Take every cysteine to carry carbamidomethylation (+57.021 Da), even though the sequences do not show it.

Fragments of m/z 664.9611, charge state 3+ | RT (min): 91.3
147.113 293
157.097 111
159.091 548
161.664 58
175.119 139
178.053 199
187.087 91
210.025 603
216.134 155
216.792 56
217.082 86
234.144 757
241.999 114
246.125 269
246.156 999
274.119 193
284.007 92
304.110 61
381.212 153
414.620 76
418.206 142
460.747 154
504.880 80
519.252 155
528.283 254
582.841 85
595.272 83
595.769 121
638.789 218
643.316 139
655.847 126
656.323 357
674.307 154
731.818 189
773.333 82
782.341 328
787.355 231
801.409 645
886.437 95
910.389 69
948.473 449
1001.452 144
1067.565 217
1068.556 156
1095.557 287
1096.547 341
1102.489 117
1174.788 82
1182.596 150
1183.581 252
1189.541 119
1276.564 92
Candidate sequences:
- GVSWTDASSTDVMHTGN[Deamidated]AR (confident, 99%)
Molecular formula: C81H125N25O32S
Monoisotopic mass: 1991.8643 Da
Error: -1.4 ppm
Explained intensity: 47%
Bonds covered: 15 of 18
Measured neutral mass: 1991.861 Da
Residues the ladder does not order: G1-V2, S3-W4, G16-N17
Explained peaks:
mz,ion
175.12,y1
246.16,y2
418.21,y4
519.25,y5
656.32,y6
787.36,y7
886.44,y8
1001.45,y9
1102.49,y10
1189.54,y11
595.27,y11++
1276.56,y12
638.79,y12++
674.31,y13++
731.82,y14++
782.34,y15++
157.10,b2
773.33,y15-H2O++
910.39,y17-NH3++
216.13,a3
217.08,int(TD)
246.13,int(SW-CO)
274.12,int(SW)
159.09,immonium W
595.77,y11++ 13C

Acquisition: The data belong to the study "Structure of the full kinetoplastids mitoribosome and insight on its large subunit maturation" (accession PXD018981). Species in the dataset: Leishmania tarentolae and Trypanosoma cruzi cruzi. The sample was digested using trypsin. The mass spectrometer used for acquisition was Q Exactive.